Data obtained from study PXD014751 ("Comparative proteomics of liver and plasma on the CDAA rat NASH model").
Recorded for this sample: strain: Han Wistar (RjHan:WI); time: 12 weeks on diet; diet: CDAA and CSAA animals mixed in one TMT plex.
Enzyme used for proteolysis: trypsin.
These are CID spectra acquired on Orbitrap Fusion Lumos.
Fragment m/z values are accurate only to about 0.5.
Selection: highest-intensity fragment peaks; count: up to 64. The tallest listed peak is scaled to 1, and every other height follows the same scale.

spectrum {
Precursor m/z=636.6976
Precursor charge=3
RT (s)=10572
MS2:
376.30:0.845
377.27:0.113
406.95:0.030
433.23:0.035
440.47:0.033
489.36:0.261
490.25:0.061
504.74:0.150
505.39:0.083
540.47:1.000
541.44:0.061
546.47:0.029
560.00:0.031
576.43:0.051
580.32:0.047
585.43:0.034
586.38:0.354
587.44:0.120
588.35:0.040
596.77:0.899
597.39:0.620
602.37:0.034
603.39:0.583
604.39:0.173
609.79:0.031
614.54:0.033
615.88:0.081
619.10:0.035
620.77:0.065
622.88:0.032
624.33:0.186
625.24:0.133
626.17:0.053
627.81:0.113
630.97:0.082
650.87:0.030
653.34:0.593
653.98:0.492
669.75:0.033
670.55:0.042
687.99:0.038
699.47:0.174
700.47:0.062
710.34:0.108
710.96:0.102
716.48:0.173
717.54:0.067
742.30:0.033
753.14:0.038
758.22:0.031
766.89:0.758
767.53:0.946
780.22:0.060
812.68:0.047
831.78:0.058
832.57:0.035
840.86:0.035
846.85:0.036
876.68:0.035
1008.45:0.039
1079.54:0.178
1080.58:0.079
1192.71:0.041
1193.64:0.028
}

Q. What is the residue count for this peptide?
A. It contains 12 residues.

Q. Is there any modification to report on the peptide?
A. Yes, list a TMT 6/10/11-plex tag on the N-terminus and a TMT 6/10/11-plex tag on K12.

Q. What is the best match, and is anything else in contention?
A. {"(tmt)-QTQEYEALLNIK(tmt)": 0.99}

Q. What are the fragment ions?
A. 540.47 b7(2+); 596.77 b8(2+) or y8(2+); 376.30 y1; 766.89 b11(2+); 653.34 b9(2+); 603.39 y3; 586.38 y3-17; 489.36 y2; 1079.54 b7; 699.47 y4-17 or b4-17; 716.48 y4; 604.39 y3 13C; 504.74 b6(2+); 377.27 y1 13C; 710.34 b10(2+); 630.97 precursor-18(3+); 1080.58 b7 13C; 717.54 y4 13C; 490.25 y2 13C; 1008.45 b6; 585.43 y3-18

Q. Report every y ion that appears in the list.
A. y1, y2, y3 and y4.

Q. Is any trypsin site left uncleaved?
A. None were missed.